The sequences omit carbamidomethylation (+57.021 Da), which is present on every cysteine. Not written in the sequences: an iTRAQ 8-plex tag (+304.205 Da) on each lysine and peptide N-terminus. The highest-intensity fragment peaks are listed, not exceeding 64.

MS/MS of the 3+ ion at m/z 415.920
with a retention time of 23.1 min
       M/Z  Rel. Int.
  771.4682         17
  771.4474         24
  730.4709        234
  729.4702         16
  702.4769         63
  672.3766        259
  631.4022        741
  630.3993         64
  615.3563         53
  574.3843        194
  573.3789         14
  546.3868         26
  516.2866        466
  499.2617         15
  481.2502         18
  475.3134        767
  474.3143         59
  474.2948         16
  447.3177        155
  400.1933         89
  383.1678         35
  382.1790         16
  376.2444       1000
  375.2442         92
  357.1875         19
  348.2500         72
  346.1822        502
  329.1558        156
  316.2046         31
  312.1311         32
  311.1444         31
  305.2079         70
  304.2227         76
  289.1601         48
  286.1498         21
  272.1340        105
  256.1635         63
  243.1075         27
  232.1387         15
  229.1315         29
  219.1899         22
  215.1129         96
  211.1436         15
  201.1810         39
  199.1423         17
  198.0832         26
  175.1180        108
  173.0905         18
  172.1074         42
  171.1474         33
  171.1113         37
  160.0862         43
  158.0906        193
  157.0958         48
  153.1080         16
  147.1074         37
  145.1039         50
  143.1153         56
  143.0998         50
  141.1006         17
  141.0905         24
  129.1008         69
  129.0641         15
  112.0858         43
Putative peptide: AVVGVVAGGGR
Confidence: secure, 99%
Elemental formula: C47[13C]7H96N17[15N]O15; Share of listed intensity explained: 85%; Backbone bonds with an ion: 9 of 10; Protein: Large ribosomal subunit protein uL2 (Rpl8, P62918); Location: 164-174; Precursor neutral mass: 1244.738 Da
Fragment ions:
ion	m/z
b1	376.2444
b2	475.3134
b4	631.4022
y4	346.1822
y6	516.2866
y8	672.3766
b5	730.4709
b3	574.3843
y1-NH3	158.0906
y4-NH3	329.1558
a2	447.3177
y1	175.1180
y3-NH3	272.1340
y2-NH3	215.1129
y5-NH3	400.1933
a1	348.2500
internal VG-CO	129.1008
internal VVG	256.1635
a5	702.4769
internal VA-CO	143.1153
y7	615.3563
y3	289.1601
internal VG	157.0958
imm R-NH3	112.0858
internal VA	171.1113
internal VV-CO	171.1474
internal AGGG	243.1075
a3	546.3868
y9	771.4474
internal VV	199.1423
y6-NH3	499.2617
y2	232.1387
internal AG	129.0641

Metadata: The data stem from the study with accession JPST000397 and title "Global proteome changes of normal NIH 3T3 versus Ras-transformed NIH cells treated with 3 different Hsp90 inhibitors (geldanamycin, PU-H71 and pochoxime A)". Sample: Mus musculus. The sample: material: cultured fibroblast cells; time: 24 h treatment; medium: DMEM with 10% fetal bovine serum; mixed in run: normal NIH-3T3 and Ras-transformed NIH-3T3 cells treated with vehicle (DMSO), geldanamycin, PU-H71 or pochoxime A. The digest was prepared with trypsin. Recorded on TripleTOF 5600.